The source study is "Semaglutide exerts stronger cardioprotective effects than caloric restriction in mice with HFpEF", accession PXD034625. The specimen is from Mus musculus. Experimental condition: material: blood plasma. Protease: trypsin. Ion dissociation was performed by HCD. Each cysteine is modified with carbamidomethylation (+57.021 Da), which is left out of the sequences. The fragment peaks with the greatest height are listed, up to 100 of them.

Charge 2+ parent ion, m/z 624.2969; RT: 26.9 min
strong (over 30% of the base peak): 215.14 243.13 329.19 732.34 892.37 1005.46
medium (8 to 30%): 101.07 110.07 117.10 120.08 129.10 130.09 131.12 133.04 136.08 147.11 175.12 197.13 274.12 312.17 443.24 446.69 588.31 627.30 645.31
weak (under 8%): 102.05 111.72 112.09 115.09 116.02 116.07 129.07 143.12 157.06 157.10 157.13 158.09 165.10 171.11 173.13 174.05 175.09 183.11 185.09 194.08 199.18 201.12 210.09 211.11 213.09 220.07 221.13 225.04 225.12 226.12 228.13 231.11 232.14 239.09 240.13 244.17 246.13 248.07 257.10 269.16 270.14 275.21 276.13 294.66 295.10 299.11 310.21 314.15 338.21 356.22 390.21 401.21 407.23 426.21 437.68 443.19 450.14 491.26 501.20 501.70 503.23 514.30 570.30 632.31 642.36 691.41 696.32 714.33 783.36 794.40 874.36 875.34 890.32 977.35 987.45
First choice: EIICSW(ox)NPGR, probability 90%
Modifications: oxidation on W6
Calculated monoisotopic mass: 1246.5765 Da
Precursor error: +2.2 ppm
Cleavages seen: 8 of 9
Measured neutral mass: 1246.579 Da
Stretches of unproven order: E1-I2
Fragment annotation: 892.37 is y7; 215.14 is a2; 732.34 is y6; 1005.46 is y8; 243.13 is b2; 329.19 is y3; 133.04 is immonium C(cam); 175.12 is y1; 645.31 is y5; 443.24 is y4; 274.12 is internal-IC; 312.17 is y3-NH3; 446.69 is y7++; 225.12 is b2-H2O; 338.21 is b3-H2O; 102.05 is a1; 874.36 is y7-H2O; 875.34 is y7-NH3; 426.21 is y4-NH3; 714.33 is y6-H2O; 356.22 is b3; 158.09 is y1-NH3; 246.13 is internal-IC-CO; 232.14 is y2; 248.07 is internal-CS; 987.45 is y8-H2O; 220.07 is internal-CS-CO; 112.09 is immonium R-NH3; 450.14 is internal-CSW(ox); 503.23 is y8++; 437.68 is y7-H2O++